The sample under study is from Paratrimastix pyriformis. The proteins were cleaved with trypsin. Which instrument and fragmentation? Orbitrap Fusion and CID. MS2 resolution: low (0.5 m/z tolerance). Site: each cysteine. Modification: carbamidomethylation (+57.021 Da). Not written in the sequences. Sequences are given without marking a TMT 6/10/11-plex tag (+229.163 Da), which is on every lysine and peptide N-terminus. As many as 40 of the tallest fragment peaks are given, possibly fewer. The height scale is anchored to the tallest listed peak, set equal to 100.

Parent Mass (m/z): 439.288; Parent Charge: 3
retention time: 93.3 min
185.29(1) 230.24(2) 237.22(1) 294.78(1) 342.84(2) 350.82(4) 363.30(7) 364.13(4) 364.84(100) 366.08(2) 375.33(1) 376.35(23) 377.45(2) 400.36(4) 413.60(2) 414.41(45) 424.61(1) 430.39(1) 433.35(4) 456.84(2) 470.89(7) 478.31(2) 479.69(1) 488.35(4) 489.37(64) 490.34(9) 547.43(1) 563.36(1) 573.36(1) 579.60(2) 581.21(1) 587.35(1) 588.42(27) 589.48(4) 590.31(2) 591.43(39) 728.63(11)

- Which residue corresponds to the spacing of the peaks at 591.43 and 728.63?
  The gap comes to 137.20. The residue that fits is histidine (H), residue mass 137.06.

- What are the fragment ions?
  y(1) +K at 376.35, y(2) +L at 489.37, y(3) +V at 588.42, y(4)^2 +H at 363.30, b(3) +FTL at 591.43, b(4) +H at 728.63, b(4)^2 at 364.84, b(5)^2 +V at 414.41, prec-18^3 at 433.35, y(1)+i at 377.45, y(2)+i at 490.34, y(3)+i at 589.48

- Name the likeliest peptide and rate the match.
  FTLHVLK (99%)

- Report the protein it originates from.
  Uncharacterized protein (PAPYR_2958, A0ABQ8UVE5), residues 48 to 54.

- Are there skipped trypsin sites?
  There are none.